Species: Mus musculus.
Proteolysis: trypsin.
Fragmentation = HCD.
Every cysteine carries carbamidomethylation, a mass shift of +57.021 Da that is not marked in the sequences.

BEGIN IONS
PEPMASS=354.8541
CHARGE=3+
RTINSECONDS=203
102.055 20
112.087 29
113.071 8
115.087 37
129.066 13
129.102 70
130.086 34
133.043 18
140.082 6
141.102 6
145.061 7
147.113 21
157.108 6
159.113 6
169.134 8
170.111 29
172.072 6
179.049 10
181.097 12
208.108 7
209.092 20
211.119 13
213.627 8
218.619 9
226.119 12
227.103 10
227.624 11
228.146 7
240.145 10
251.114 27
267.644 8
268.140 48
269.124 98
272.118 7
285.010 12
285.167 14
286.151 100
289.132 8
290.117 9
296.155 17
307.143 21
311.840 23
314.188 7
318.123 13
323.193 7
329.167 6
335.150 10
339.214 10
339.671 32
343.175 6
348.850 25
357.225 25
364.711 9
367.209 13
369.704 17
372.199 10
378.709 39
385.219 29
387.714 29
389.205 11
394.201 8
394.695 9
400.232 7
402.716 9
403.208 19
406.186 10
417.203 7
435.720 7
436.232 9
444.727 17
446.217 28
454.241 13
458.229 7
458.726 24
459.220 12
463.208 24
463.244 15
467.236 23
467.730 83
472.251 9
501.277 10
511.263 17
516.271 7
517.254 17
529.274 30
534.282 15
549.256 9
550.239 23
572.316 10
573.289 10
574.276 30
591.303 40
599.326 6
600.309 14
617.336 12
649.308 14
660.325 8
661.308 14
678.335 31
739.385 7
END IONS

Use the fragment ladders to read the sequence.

The precursor ion at m/z 354.8541 carries charge 3+, so its neutral mass is 1061.540 Da.

Start at 19.018 (water plus a proton) and follow the y series from the C-terminus:
y1 147.113: +128.095 = K
y2 307.143: +160.030 = C(+57.02)
y3 463.244: +156.101 = R
y4 534.282: +71.038 = A
y5 591.303: +57.021 = G
y6 678.335: +87.032 = S
How far from the last y ion to MH+? 384.21 = residues not identified by this step

b ions read from the N-terminal end; the starting point is a proton (1.007):
b2 286.151: +285.144 = a mass that would fit E + R, or V + W
b3 385.219: +99.068 = V
b4 472.251: +87.032 = S
b5 529.274: +57.023 = G
b6 600.309: +71.035 = A
Last b ion to MH+ minus water: 444.23 = residues not identified by this step

Combined: {285.144}VSGARCK. These steps give only the mass of each gap.

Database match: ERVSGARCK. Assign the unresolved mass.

The gap of 285.144 is ER, calculated 285.144.
The whole peptide comes to 1061.540 Da, against 1061.540 measured.

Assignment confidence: confident, 99%
Fragment matches:
- a1, 102.06
- Imm-R-NH3, 112.09
- GA internal, 129.07
- y1-H2O, 129.10
- y1-NH3, 130.09
- Imm-C(cam), 133.04
- SG internal, 145.06
- y1, 147.11
- b4-H2O++, 227.62
- AR internal, 228.15
- y4++, 267.64
- b2-H2O, 268.14
- b2-NH3, 269.12
- GAR internal, 285.17
- b2, 286.15
- y2-H2O, 289.13
- y2-NH3, 290.12
- y5++, 296.16
- y2, 307.14
- y8+++, 311.84
- y6++, 339.67
- prec-H2O+++, 348.85
- a3, 357.23
- b3-H2O, 367.21
- b7-H2O++, 369.70
- SGAR internal, 372.20
- b7++, 378.71
- b3, 385.22
- y7++, 389.21
- RVSG internal, 400.23
- y3-NH3, 446.22
- b4-H2O, 454.24
- b8++, 458.73
- y3, 463.24
- b4, 472.25
- a5, 501.28
- b5-H2O, 511.26
- y4-H2O, 516.27
- y4-NH3, 517.25
- b5, 529.27
- y4, 534.28
- a6, 572.32
- y5-NH3, 574.28
- y5, 591.30
- b6, 600.31
- y6-H2O, 660.33
- y6-NH3, 661.31
- y6, 678.34
- b7-NH3, 739.39